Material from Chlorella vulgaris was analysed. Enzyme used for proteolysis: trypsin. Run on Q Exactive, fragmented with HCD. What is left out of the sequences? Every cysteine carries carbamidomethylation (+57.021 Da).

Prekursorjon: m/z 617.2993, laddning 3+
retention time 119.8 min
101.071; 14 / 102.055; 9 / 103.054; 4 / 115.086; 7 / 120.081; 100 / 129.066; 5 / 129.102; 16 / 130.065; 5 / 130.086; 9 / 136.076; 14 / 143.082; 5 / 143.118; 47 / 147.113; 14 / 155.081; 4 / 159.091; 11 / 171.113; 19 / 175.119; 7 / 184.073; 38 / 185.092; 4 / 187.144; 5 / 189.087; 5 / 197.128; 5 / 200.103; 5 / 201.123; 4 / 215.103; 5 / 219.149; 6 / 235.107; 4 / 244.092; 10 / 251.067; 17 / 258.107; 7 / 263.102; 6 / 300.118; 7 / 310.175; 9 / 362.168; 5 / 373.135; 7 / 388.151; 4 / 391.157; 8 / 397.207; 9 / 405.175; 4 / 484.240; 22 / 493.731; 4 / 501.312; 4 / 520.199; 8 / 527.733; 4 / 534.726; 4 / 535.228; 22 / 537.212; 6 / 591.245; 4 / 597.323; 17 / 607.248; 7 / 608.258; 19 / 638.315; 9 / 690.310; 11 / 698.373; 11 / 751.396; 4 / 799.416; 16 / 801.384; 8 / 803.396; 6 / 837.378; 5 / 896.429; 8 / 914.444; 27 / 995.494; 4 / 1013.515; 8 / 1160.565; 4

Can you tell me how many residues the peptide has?
A total of 16 residues.

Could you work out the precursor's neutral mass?
Mass (neutral) 1848.876 Da, computed as (m/z − 1.00728) × 3.

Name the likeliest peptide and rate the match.
  AVFDQEFVDTTLSSYK: very high, 99%

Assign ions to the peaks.
imm(Q): 101.071
imm(E): 102.055
imm(F): 120.081
y1-H2O+: 129.102
y1-NH3+: 130.086
imm(Y): 136.076
a2+: 143.118
y1+: 147.113
b2+: 171.113
int(LS): 201.123
int(VD): 215.103
int(FD-CO): 235.107
int(DQ): 244.092
int(QE): 258.107
int(FD): 263.102
y2+: 310.175
int(VFD): 362.168
int(DQE): 373.135
y3+: 397.207
int(QEF): 405.175
y4+: 484.240
int(FDQE): 520.199
y5+: 597.323
b6+: 690.310
y6+: 698.373
y7+: 799.416
b7+: 837.378
y8-H2O+: 896.429
y8+: 914.444
y9-H2O+: 995.494
y9+: 1013.515